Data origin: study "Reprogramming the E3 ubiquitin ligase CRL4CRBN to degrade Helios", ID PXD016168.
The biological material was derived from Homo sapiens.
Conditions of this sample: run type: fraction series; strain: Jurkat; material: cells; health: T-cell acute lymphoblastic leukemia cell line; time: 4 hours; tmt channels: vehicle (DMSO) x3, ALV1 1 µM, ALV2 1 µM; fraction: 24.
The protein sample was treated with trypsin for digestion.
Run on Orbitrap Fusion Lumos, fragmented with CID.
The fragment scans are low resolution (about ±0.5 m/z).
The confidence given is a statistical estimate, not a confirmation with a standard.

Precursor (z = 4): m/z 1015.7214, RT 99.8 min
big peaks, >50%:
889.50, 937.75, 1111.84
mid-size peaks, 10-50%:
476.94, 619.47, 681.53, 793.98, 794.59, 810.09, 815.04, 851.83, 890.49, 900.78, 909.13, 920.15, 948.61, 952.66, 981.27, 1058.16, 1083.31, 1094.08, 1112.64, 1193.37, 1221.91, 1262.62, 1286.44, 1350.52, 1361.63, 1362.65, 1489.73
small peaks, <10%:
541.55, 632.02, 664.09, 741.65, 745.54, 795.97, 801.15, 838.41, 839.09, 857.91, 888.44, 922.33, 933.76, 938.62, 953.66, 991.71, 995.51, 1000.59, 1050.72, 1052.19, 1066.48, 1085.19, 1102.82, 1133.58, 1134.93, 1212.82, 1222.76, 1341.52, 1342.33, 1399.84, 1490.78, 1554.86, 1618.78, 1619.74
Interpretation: [TMT6plex]-QGSGS[Formyl]SQPM[Oxidation]EVQEGYGFGSGDDPYSSAEPHVSGVK[TMT6plex], 0.30 or [TMT6plex]-QGS[Formyl]GSSQPM[Oxidation]EVQEGYGFGSGDDPYSSAEPHVSGVK[TMT6plex], 0.30 or [TMT6plex]-QGSGSS[Formyl]QPM[Oxidation]EVQEGYGFGSGDDPYSSAEPHVSGVK[TMT6plex], 0.30
The peaks do not settle the modification site.
Protein match: Transcription intermediary factor 1-beta (TRIM28, Q13263); Organism: Homo sapiens
Assigned peaks for the leading candidate:
619.47 y4
952.66 y7
476.94 y7^2
664.09 y11^2
793.98 y13^2
909.13 y15^2
937.75 y16^2
981.27 y17^2
1083.31 y19^2
1111.84 y20^2
741.65 y20^3
1193.37 y21^2
795.97 y21^3
1221.91 y22^2
815.04 y22^3
857.91 y23^3
1350.52 y24^2
900.78 y24^3
1399.84 y25^2
933.76 y25^3
1058.16 y28^3
889.50 b7
1133.58 b9
1262.62 b10
1361.63 b11
681.53 b11^2
1618.78 b13
810.09 b13^2
920.15 b15^2
948.61 b16^2
1050.72 b18^2
1094.08 b19^2
1554.86 b28^2
1000.59 y18-H2O^2
1212.82 y22-H2O^2
1085.19 b19-H2O^2
851.83 y14^2 or y23-H2O^3
1286.44 y23^2 or b23^2
1489.73 b12 or y12
890.49 b7 isotope
953.66 y7 isotope
1362.65 b11 isotope
1619.74 b13 isotope